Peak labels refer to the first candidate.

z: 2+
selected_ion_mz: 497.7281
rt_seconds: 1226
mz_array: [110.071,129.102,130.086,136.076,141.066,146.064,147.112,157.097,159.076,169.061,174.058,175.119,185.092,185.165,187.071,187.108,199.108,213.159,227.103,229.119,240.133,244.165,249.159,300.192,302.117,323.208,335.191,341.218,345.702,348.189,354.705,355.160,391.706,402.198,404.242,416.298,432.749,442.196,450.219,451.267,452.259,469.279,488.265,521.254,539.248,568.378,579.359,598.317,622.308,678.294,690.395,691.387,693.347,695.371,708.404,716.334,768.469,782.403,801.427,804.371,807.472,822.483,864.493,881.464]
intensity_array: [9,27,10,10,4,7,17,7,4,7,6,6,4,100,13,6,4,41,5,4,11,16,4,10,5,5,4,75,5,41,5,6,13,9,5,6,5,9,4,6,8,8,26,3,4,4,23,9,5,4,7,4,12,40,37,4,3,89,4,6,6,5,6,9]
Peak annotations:
m/z 147.11: y1
m/z 335.19: y3
m/z 450.22: y4
m/z 521.25: y5
m/z 622.31: y6
m/z 693.35: y7
m/z 174.06: b1
m/z 302.12: b2
m/z 129.10: y1-H2O
m/z 130.09: y1-NH3
m/z 804.37: y8-NH3
m/z 402.20: y8-H2O++
m/z 146.06: a1
Suggested sequence: (+42.01)-MQATADSTK (0.90)
Modifications: acetylation on the N-terminus
Precursor error: -2.1 ppm
Intensity explained: 13%
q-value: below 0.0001
Measured neutral mass: 993.442 Da
Order not fixed by the main ion series: S7-T8
Likely interfering peptide: LVSPEQPPK (2+), giving b2 213.16, y2 244.17, b3 300.19, y3 341.22, y4 469.28, y5 598.32, y6 695.37, y7 782.40

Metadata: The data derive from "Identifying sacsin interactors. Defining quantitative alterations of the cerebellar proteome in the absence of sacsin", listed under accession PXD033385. The study's record names Homo sapiens and Mus musculus. Recorded for this sample: strain: C57BL/6; material: cerebellum; genotype: wild type; extract: whole tissue lysate (8 M urea); method: Orbitrap Exploris 480. Cleaved with trypsin. Which fragmentation method? HCD.